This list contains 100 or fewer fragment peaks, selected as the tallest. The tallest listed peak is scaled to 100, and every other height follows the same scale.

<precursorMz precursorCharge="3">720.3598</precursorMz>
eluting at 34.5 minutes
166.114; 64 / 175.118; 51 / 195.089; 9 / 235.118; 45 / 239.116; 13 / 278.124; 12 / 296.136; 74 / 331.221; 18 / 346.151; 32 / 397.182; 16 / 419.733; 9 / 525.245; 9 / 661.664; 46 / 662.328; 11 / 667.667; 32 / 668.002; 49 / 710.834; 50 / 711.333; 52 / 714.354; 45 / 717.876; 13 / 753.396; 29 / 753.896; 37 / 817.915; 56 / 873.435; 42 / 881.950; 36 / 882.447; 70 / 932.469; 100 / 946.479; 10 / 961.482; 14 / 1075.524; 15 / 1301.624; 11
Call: TGHTQEAGYGLVGSAVQGDRR
Certainty: high
Modifications: none; Elemental formula: C89H143N31O32; Calculated mass: 2158.0515 Da; Protein: serine-type D-Ala-D-Ala carboxypeptidase (Pden_2143, A1B3Z1); Position in protein: 222-242; Species: Paracoccus denitrificans; Observed mass: 2158.058 Da; Order taken from the database: T1-G2, G8-D19
Peak labels: 932.47 y18++, 296.14 b3, 882.45 y17++ isotope, 166.11 y2++, 817.92 y16++, 175.12 y1, 668.00 y19+++ isotope, 714.35 prec-H2O+++, 873.44 y17-NH3++, 753.90 y15++ isotope, 881.95 y17++, 667.67 y19+++, 753.40 y15++, 331.22 y2, 397.18 b4, 239.12 internal-HT, 717.88 y14++, 278.12 b3-H2O, 195.09 internal-GH, 525.25 b5

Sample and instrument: Organism of origin: Paracoccus denitrificans PD1222. Protein cleavage by trypsin. Analysis was carried out on Q Exactive.